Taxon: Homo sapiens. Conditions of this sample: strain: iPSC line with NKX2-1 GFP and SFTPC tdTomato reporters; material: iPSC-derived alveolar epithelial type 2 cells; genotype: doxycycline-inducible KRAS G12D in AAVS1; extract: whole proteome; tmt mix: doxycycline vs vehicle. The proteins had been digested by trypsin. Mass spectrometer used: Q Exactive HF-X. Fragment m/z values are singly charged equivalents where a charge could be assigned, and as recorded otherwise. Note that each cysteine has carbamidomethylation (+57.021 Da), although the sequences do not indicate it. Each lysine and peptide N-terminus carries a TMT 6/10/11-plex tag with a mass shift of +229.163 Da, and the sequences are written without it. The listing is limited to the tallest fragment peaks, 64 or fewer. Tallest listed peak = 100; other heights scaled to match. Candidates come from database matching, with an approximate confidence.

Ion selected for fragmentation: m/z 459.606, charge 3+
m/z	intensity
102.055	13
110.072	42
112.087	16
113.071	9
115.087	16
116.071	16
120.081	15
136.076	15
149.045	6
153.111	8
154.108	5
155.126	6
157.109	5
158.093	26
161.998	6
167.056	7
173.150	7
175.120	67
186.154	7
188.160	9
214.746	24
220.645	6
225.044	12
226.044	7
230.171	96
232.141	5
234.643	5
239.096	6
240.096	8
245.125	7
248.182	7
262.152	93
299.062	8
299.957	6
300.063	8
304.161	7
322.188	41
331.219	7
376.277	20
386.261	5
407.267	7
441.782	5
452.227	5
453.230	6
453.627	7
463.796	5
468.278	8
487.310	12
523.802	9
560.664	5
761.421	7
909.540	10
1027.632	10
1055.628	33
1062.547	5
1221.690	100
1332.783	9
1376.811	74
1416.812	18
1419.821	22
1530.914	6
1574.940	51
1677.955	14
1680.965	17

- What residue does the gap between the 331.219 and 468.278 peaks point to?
  With a residue mass of 137.059, histidine (H) matches the gap of 137.059.

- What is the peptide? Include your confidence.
  THTKEFR (fairly confident)

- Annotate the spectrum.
  175.120 (y1 +R); 322.188 (y2 +F); 909.540 (y5 +TKE); 523.802 (y6^2 +H); 331.219 (b1 +T); 468.278 (b2 +H); 234.643 (b2^2); 463.796 (b4^2 +TK); 1055.628 (b5 +E); 157.109 (y1-H2O); 158.093 (y1-NH3); 1027.632 (a5); 1376.811 (precursor); 102.055 (immonium E); 110.072 (immonium H); 112.087 (immonium R-NH3); 120.081 (immonium F); 230.171 (cleaved tag)

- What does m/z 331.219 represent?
  For m/z 331.219, the assignment is b1: the first residue (T), charge 1+.

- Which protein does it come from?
  Exosome complex component CSL4 (EXOSC1, Q9Y3B2), residues 177 to 183.

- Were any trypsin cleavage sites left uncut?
  1 altogether: after K4.